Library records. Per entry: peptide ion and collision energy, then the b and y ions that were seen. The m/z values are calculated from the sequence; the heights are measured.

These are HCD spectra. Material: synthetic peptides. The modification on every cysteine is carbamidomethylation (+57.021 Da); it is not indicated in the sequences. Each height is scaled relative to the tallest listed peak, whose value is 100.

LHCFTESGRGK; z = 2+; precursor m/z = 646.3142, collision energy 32
-----
- 147.113;6 y1
- 251.150;75 b2
- 411.181;15 b3
- 417.257;5 y4
- 504.289;10 y5
- 521.243;7 y9²⁺
- 589.772;52 y10²⁺
- 734.379;10 y7
- 881.448;29 y8
- 1041.478;100 y9
-----

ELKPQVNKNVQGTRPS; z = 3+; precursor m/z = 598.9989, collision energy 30
-----
- 203.103;5 y2
- 243.134;3 b2
- 323.169;1 y6²⁺
- 359.204;2 y3
- 371.229;2 b3
- 372.704;1 y7²⁺
- 405.229;1 b7²⁺
- 429.725;1 y8²⁺
- 460.251;2 y4
- 468.282;1 b4
- 469.277;1 b8²⁺
- 493.773;3 y9²⁺
- 517.273;24 y5
- 526.298;2 b9²⁺
- 550.794;4 y10²⁺
- 575.833;1 b10²⁺
- 596.340;1 b5
- 600.328;6 y11²⁺
- 639.862;1 b11²⁺
- 645.331;30 y6
- 664.357;8 y12²⁺
- 712.884;100 y13²⁺
- 744.400;16 y7
- 776.931;8 y14²⁺
- 796.947;1 b14²⁺
- 809.452;2 b7
- 833.473;1 y15²⁺
- 858.443;14 y8
- 937.547;2 b8
- 986.538;2 y9
- 1051.589;1 b9
- 1100.581;5 y10
- 1199.649;4 y11
-----

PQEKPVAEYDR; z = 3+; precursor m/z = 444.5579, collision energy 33
-----
- 175.119;52 y1
- 226.119;30 b2
- 290.146;8 y2
- 290.658;16 b5²⁺
- 340.192;12 b6²⁺
- 355.161;16 b3
- 375.711;3 b7²⁺
- 425.209;18 y7²⁺
- 440.232;4 b8²⁺
- 453.209;39 y3
- 483.256;14 b4
- 489.256;11 y8²⁺
- 553.777;5 y9²⁺
- 580.309;4 b5
- 582.252;43 y4
- 617.807;13 y10²⁺
- 653.289;100 y5
- 752.357;17 y6
- 849.410;58 y7
- 977.505;3 y8
-----

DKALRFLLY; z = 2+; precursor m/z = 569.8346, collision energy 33
-----
- 182.081;55 y1
- 244.129;20 b2
- 292.679;2 b5²⁺
- 295.165;33 y2
- 315.166;13 b3
- 366.214;4 b6²⁺
- 422.756;34 b7²⁺
- 428.250;3 b4
- 448.274;1 y7²⁺
- 479.298;25 b8²⁺
- 512.321;15 y8²⁺
- 555.318;1 y4
- 584.352;15 b5
- 711.419;15 y5
- 731.420;13 b6
- 824.503;38 y6
- 844.504;51 b7
- 895.540;100 y7
- 957.588;27 b8
-----

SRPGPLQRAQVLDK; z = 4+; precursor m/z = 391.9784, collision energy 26
-----
- 147.113;31 y1
- 244.140;9 b2
- 248.137;42 b5²⁺
- 262.140;15 y2
- 304.679;15 b6²⁺
- 375.224;12 y3
- 389.900;12 y10³⁺
- 398.215;92 b4
- 415.248;7 y7²⁺
- 441.258;13 y12³⁺
- 474.292;6 y4
- 479.277;100 y8²⁺
- 482.278;4 b9²⁺
- 493.291;5 y13³⁺
- 535.819;40 y9²⁺
- 546.307;12 b10²⁺
- 584.346;8 y10²⁺
- 595.841;3 b11²⁺
- 608.352;2 b6
- 612.857;4 y11²⁺
-----

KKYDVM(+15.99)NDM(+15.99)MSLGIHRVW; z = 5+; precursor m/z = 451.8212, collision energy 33
-----
- 129.102;77 b2²⁺
- 205.097;100 y1
- 257.197;5 b2
- 268.147;4 b4²⁺
- 299.166;52 y4²⁺
- 304.166;6 y2
- 317.682;5 b5²⁺
- 337.492;7 b8³⁺
- 355.708;12 y5²⁺
- 384.219;49 y6²⁺
- 391.199;8 b6²⁺
- 415.879;2 y10³⁺
- 420.261;3 b3
- 440.761;44 y7²⁺
- 448.221;18 b7²⁺
- 460.267;41 y3
- 484.277;64 y8²⁺
- 492.236;3 y12³⁺
- 505.734;56 b8²⁺
- 535.287;10 b4
- 549.797;24 y9²⁺
- 579.252;7 b9²⁺
- 597.326;85 y4
- 634.356;6 b5
- 710.410;11 y5
- 767.431;58 y6
- 781.391;3 b6
- 880.515;7 y7
- 967.547;5 y8
-----

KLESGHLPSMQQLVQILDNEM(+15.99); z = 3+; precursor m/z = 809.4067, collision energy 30
-----
- 166.053;100 y1
- 242.186;4 b2
- 258.145;7 b5²⁺
- 295.096;14 y2
- 371.229;4 b3
- 409.139;10 y3
- 475.259;4 b9²⁺
- 524.166;9 y4
- 540.779;3 b10²⁺
- 604.808;8 b11²⁺
- 637.250;10 y5
- 652.341;8 b6
- 668.838;34 b12²⁺
- 725.380;39 b13²⁺
- 750.334;5 y6
- 765.425;35 b7
- 774.914;38 b14²⁺
- 838.943;54 b15²⁺
- 878.392;3 y7
- 895.485;36 b16²⁺
- 952.027;15 b17²⁺
- 1009.541;11 b18²⁺
- 1066.562;7 b19²⁺
- 1080.551;5 b10
- 1131.083;9 b20²⁺
- 1208.609;6 b11
-----

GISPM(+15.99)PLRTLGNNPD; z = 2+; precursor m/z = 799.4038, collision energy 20
-----
- 171.113;3 b2
- 231.098;70 y2
- 258.145;5 b3
- 345.140;13 y3
- 355.198;1 b4
- 459.183;2 y4
- 502.233;5 b5
- 516.205;7 y5
- 622.309;1 y11²⁺
- 627.337;2 b12²⁺
- 629.289;4 y6
- 670.835;100 y12²⁺
- 684.359;22 b13²⁺
- 712.370;4 b7
- 714.351;36 y13²⁺
- 730.337;3 y7
- 732.885;4 b14²⁺
- 868.471;3 b8
- 886.438;5 y8
- 969.519;4 b9
- 1082.603;9 b10
- 1096.575;14 y10
- 1139.624;2 b11
- 1243.610;1 y11
- 1253.667;7 b12
- 1340.663;4 y12
- 1367.710;23 b13
- 1427.695;1 y13
-----